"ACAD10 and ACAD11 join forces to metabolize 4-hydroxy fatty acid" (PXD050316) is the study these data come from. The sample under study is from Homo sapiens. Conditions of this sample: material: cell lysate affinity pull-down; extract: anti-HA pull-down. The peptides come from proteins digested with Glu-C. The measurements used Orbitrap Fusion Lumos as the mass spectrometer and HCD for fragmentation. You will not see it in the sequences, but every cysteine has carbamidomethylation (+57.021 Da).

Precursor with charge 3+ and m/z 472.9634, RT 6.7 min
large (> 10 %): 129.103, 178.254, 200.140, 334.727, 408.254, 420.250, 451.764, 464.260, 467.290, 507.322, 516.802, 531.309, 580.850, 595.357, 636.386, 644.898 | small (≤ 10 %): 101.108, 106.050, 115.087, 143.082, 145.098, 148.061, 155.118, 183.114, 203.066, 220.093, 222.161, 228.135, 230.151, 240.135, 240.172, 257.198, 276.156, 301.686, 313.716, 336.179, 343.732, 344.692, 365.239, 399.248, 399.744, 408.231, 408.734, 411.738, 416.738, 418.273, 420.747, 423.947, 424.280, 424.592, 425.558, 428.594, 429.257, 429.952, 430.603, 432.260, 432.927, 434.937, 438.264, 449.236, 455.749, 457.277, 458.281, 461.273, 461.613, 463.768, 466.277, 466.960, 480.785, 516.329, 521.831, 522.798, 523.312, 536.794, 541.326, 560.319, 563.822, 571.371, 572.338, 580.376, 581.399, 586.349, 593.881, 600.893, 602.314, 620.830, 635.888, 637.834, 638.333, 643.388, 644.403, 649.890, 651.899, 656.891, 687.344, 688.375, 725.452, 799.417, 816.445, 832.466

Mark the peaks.
148.061: y1 +E, 276.156: y2 +K, 432.260: y3 +R, 560.319: y4 +Q, 466.277: y7++ +SRK, 516.802: y8++ +T, 580.850: y9++ +K, 644.898: y10++ +K, 257.198: b2 +KK, 129.103: b2++, 365.239: b6++, 571.371: b9++ +KQR, 457.277: y7-H2O++, 572.338: y9-NH3++, 635.888: y10-H2O++, 636.386: y10-NH3++, 240.172: b2-NH3, 101.108: a1, 466.960: parent-H2O+++, 467.290: parent-NH3+++, 230.151: internal KT

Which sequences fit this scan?
KKKTSRKQRKE
Confidence: 0.99

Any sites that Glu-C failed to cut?
Zero.

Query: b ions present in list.
b2, b6 and b9.

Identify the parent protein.
Small ribosomal subunit protein eS24 (RPS24, P62847), residues 99 to 109.

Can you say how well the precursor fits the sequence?
The expected m/z is 472.9634, making the error -0.1 ppm.